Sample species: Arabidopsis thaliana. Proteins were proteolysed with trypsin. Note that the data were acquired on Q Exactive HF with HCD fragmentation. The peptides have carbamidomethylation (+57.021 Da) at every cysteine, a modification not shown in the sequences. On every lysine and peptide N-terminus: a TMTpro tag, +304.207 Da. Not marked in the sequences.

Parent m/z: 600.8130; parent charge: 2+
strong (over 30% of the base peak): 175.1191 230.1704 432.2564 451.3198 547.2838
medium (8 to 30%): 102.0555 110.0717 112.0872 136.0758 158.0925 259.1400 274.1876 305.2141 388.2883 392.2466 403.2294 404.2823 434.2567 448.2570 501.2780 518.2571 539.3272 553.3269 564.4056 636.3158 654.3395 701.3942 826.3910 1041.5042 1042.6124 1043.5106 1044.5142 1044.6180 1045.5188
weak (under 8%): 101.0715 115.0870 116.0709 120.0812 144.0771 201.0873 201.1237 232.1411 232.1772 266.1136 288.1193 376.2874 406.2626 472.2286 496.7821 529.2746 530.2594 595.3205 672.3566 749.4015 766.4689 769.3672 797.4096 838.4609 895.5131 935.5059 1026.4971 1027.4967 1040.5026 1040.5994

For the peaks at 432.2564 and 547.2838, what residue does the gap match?
They sit 115.0274 apart, and that matches aspartate (D) (residue mass 115.0269).

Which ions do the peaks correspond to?
* 112.0872 = Imm-R-NH3
* 120.0812 = Imm-F
* 158.0925 = y1-NH3
* 175.1191 = y1
* 259.1400 = y2-NH3
* 305.2141 = whole tag
* 392.2466 = b1
* 432.2564 = y4
* 529.2746 = y5-H2O
* 530.2594 = y5-NH3
* 547.2838 = y5
* 654.3395 = b3
* 769.3672 = b4
* 826.3910 = b5
* 1026.4971 = b7

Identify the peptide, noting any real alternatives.
SFDDGVTR - 0.95

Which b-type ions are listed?
b1, b3, b4, b5 and b7.